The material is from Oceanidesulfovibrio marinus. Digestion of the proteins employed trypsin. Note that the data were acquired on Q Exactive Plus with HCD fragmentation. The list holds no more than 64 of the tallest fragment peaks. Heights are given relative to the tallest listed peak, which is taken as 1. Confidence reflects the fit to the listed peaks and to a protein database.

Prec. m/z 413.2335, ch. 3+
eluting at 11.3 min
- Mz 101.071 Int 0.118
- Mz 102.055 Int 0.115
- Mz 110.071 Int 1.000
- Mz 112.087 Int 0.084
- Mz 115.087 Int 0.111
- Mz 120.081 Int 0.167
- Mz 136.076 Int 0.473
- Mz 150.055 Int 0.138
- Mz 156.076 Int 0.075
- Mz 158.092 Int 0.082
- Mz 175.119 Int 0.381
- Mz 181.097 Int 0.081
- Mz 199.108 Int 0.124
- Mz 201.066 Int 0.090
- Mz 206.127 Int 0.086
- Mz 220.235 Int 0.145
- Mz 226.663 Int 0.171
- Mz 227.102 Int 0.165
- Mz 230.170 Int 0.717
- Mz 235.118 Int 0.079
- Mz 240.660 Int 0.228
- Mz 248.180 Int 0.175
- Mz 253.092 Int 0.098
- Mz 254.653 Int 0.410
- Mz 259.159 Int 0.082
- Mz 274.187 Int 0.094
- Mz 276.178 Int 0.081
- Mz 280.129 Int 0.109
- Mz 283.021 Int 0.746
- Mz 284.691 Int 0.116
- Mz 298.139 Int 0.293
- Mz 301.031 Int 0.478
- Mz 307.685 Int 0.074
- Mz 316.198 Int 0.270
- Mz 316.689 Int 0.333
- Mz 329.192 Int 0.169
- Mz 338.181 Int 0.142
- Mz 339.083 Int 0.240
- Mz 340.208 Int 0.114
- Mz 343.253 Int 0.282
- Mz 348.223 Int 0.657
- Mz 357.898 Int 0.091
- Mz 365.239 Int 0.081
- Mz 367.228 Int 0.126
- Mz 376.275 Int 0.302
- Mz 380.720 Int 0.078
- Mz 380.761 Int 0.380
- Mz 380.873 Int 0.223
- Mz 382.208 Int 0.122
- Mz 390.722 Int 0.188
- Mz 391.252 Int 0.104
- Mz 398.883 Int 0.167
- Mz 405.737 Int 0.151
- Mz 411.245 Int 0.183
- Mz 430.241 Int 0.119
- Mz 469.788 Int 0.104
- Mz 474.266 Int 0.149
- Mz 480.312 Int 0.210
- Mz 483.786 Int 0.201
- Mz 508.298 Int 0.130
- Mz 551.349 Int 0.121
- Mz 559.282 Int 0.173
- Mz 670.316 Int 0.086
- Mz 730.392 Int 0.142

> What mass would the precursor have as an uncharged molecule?
1236.679 Da, found by subtracting 1.00728 from the m/z and multiplying the difference by 3.

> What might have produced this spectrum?
[TMT6plex]-LHAQETPGR, 0.99

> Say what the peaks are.
imm Q 101.071; imm E 102.055; imm H 110.071; imm R-NH3 112.087; y1-NH3 158.092; y1 175.119; whole tag 230.170; b2^2+ 240.660; b3^2+ 276.178; y3 329.192; b4^2+ 340.208; b1 343.253; y4 430.241; b2 480.312; b3 551.349; y5 559.282; y6-NH3 670.316

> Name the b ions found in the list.
b1, b2, b3 and b4.

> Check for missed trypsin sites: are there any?
None were missed.

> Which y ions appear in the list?
y1, y3, y4 and y5.